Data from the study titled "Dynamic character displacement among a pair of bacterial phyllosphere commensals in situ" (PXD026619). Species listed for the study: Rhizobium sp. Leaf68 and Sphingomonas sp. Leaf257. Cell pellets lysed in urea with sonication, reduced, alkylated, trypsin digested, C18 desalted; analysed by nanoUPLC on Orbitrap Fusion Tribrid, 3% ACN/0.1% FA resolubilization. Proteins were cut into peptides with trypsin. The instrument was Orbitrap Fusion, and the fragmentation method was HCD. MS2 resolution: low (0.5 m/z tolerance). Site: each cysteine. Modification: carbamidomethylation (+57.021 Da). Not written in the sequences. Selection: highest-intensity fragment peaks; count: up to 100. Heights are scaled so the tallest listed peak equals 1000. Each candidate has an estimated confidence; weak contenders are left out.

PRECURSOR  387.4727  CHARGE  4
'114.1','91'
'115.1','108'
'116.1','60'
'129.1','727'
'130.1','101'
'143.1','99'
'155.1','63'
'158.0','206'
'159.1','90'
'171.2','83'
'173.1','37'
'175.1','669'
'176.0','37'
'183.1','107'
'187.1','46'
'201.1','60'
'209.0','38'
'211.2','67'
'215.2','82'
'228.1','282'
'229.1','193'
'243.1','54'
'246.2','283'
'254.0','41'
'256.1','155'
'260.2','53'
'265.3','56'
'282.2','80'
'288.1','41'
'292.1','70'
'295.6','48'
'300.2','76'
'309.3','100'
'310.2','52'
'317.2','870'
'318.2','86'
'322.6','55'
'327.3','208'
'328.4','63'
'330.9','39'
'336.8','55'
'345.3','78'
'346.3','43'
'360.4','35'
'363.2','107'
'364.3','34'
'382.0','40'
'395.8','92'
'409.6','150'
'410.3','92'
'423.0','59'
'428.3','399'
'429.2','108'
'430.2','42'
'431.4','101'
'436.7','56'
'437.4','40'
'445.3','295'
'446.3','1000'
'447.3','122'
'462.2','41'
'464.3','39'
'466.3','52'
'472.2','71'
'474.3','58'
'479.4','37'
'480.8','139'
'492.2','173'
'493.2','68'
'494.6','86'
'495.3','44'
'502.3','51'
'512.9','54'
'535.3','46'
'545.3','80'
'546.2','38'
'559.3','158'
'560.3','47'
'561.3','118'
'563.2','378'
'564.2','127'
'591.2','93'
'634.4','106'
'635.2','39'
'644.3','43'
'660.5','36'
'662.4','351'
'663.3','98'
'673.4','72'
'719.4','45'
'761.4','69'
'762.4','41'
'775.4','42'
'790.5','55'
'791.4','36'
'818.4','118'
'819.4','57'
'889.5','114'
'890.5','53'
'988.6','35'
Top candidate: VKVPGHAEAVLEAAR
Conf.: 99%
Formula: C68H115N21O20
Precursor error: -0.7 ppm
Matched intensity: 44%
Cleavages seen: 10 of 14
Marked peaks: 175.1 -> y1 | 246.2 -> y2 | 317.2 -> y3 | 446.3 -> y4 | 559.3 -> y5 | 660.5 -> y13++ | 228.1 -> b2 | 327.3 -> b3 | 345.3 -> b7++ | 818.4 -> b8 | 409.6 -> b8++ | 889.5 -> b9 | 445.3 -> b9++ | 988.6 -> b10 | 494.6 -> b10++ | 300.2 -> y3-NH3 | 428.3 -> y4-H2O | 309.3 -> b3-H2O | 464.3 -> b5-NH3 | 447.3 -> y4 iso1 | 560.3 -> y5 iso1 | 819.4 -> b8 iso1 | 890.5 -> b9 iso1